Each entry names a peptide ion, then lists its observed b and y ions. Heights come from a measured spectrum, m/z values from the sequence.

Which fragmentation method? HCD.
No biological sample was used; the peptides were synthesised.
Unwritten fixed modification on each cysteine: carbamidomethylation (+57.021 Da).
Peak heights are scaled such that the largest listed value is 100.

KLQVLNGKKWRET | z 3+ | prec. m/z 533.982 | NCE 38
> 120.07 100 y1
> 242.19 5 b2
> 405.21 32 y3
> 424.24 5 y6(2+)
> 509.78 9 y8(2+)
> 566.32 18 y9(2+)
> 591.29 55 y4
> 615.85 23 y10(2+)
> 679.88 18 y11(2+)
> 719.38 68 y5
> 736.42 27 y12(2+)
> 847.48 9 y6
> 904.50 18 y7
> 1018.54 36 y8
> 1131.63 23 y9
> 1230.70 9 y10

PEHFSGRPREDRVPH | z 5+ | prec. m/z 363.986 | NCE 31
> 156.08 100 y1
> 182.58 4 b3(2+)
> 253.13 16 y2
> 254.65 16 y4(2+)
> 312.17 11 y5(2+)
> 335.85 2 y8(3+)
> 352.20 5 y3
> 406.89 4 y10(3+)
> 435.90 19 y11(3+)
> 436.87 3 b11(3+)
> 484.92 56 y12(3+)
> 503.26 7 y8(2+)
> 508.30 17 y4
> 521.93 5 b13(3+)
> 530.61 6 y13(3+)
> 532.77 3 b9(2+)
> 623.33 4 y5
> 653.34 2 y11(2+)

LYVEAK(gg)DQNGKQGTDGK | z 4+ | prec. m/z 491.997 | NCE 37
> 147.11 17 y1
> 204.13 100 y2
> 264.14 2 y8(3+)
> 277.15 45 b2
> 319.16 21 y3
> 367.20 3 y7(2+)
> 376.22 4 b3
> 395.71 5 y8(2+)
> 420.21 9 y4
> 452.73 7 y9(2+)
> 454.23 4 b11(3+)
> 477.23 56 y5
> 516.76 6 y10(2+)
> 574.27 22 y11(2+)
> 605.29 30 y6
> 695.34 17 y12(2+)
> 730.86 18 y13(2+)
> 733.38 10 y7
> 773.39 3 b13(2+)
> 790.41 32 y8
> 795.38 13 y14(2+)
> 904.45 20 y9
> 1032.51 10 y10
> 1147.53 24 y11

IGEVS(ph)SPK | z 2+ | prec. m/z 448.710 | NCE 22
> 147.11 1 y1
> 171.11 22 b2
> 244.17 6 y2
> 300.16 14 b3
> 363.66 1 y6(2+)
> 399.22 5 b4
> 498.20 15 y4
> 597.26 20 y5
> 726.31 28 y6
> 783.33 100 y7

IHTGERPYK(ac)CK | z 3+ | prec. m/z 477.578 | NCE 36
> 147.11 27 y1
> 251.15 78 b2
> 307.14 44 y2
> 369.19 6 y5(2+)
> 477.25 22 y3
> 540.27 38 y8(2+)
> 590.79 100 y9(2+)
> 640.31 4 y4
> 659.32 16 y10(2+)
> 737.37 23 y5
> 1079.53 11 y8
> 1180.58 10 y9